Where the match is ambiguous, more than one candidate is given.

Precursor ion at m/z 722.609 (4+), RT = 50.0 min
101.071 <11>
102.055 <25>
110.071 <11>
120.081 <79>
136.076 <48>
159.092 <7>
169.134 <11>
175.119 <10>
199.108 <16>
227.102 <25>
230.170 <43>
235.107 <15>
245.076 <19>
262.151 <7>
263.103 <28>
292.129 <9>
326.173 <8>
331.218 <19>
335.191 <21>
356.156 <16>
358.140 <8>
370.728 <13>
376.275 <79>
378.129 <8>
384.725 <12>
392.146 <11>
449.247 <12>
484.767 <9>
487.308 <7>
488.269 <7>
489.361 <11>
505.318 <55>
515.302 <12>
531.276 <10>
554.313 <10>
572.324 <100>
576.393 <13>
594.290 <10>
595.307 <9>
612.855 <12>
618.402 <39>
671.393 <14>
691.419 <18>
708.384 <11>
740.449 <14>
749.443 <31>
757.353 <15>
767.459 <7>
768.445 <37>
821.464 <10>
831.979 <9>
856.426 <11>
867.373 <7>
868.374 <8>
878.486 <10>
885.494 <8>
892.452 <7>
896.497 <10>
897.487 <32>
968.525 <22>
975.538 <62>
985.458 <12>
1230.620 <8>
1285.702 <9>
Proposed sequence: [+229.1629]-TPSGPVEAFDFDEYQPEMLEK[+229.1629] (prob. 0.99)
Modified residues: a TMT 6/10/11-plex tag on the N-terminus and a TMT 6/10/11-plex tag on K21; Molecular formula: C125[13C]8H197N25[15N]2O42S; Calculated mass: 2886.4039 Da; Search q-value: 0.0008; Source protein: Collagen alpha-3(VI) chain (COL6A3, P12111); Protein positions: 1893-1913; Cleavage: one end was not made by the enzyme
Annotation:
101.071 <11> = immonium Q
102.055 <25> = immonium E
110.071 <11> = ?
120.081 <79> = immonium F
136.076 <48> = immonium Y
159.092 <7> = ?
169.134 <11> = ?
175.119 <10> = ?
199.108 <16> = int. PE-CO
227.102 <25> = int. PE
230.170 <43> = intact tag
235.107 <15> = int. FD-CO
245.076 <19> = int. DE
262.151 <7> = ?
263.103 <28> = int. FD
292.129 <9> = int. YQ
326.173 <8> = int. PVE
331.218 <19> = b(1)
335.191 <21> = ?
356.156 <16> = ?
358.140 <8> = int. PEM
370.728 <13> = ?
376.275 <79> = y(1)
378.129 <8> = int. DFD
384.725 <12> = ?
392.146 <11> = int. FDE
449.247 <12> = ?
484.767 <9> = ?
487.308 <7> = a(3)
488.269 <7> = y(6)^2
489.361 <11> = ?
505.318 <55> = y(2)
515.302 <12> = b(3)
531.276 <10> = ?
554.313 <10> = b(4)-H2O
572.324 <100> = b(4)
576.393 <13> = ?
594.290 <10> = ?
595.307 <9> = ?
612.855 <12> = ?
618.402 <39> = y(3)
671.393 <14> = ?
691.419 <18> = ?
708.384 <11> = ?
740.449 <14> = a(6)
749.443 <31> = y(4)
757.353 <15> = ?
767.459 <7> = ?
768.445 <37> = b(6)
821.464 <10> = ?
831.979 <9> = ?
856.426 <11> = ?
867.373 <7> = ?
868.374 <8> = ?
878.486 <10> = y(5)
885.494 <8> = ?
892.452 <7> = ?
896.497 <10> = ?
897.487 <32> = b(7)
968.525 <22> = b(8)
975.538 <62> = y(6)
985.458 <12> = ?
1230.620 <8> = b(10)
1285.702 <9> = ?

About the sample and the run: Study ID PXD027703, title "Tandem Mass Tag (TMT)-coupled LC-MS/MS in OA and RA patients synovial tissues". Biological source: Homo sapiens. The sample: run type: fraction series; material: synovial tissue; mixed groups: rheumatoid arthritis pools and osteoarthritis pools; extract: high pH reversed-phase peptide fraction. The proteins underwent trypsin digestion. Instrument: Q Exactive (fragmentation by HCD).